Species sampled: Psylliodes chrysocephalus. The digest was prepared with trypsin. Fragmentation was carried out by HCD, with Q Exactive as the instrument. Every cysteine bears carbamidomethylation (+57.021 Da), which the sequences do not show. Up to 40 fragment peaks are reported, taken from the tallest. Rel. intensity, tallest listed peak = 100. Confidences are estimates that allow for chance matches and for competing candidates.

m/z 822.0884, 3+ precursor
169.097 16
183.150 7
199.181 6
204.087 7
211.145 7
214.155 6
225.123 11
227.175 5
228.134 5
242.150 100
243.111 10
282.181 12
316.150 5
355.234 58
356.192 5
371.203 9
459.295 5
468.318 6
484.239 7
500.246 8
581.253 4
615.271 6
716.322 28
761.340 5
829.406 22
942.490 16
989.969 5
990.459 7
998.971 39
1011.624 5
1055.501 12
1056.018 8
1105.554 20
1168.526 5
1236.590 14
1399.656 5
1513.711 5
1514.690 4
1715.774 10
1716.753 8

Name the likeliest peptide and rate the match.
{"IQILPALSDNYMYLITDEHSK": "high, 99%"}

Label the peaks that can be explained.
242.150: b2 | 355.234: b3 | 998.971: y17^2 | 716.322: y6 | 829.406: y7 | 1105.554: y9 | 169.097: int(PA) | 942.490: y8 | 1236.590: y10 | 282.181: int(LPA) | 225.123: b2-NH3 | 1715.774: y14 | 371.203: y3 | 500.246: y4 | 484.239: int(PALSD) | 990.459: y17-NH3^2 | 183.150: int(LP-CO) | 211.145: int(LP) | 615.271: y5 | 214.155: a2 | 468.318: b4 | 199.181: int(IL-CO) | 1399.656: y11 | 989.969: y17-H2O^2 | 227.175: int(IL) | 1513.711: y12 | 316.150: int(LSD)

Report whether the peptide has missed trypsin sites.
Zero.

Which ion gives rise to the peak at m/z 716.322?
Peak at m/z 716.322, assigned y6: the last 6 residues (TDEHSK), charge 1+.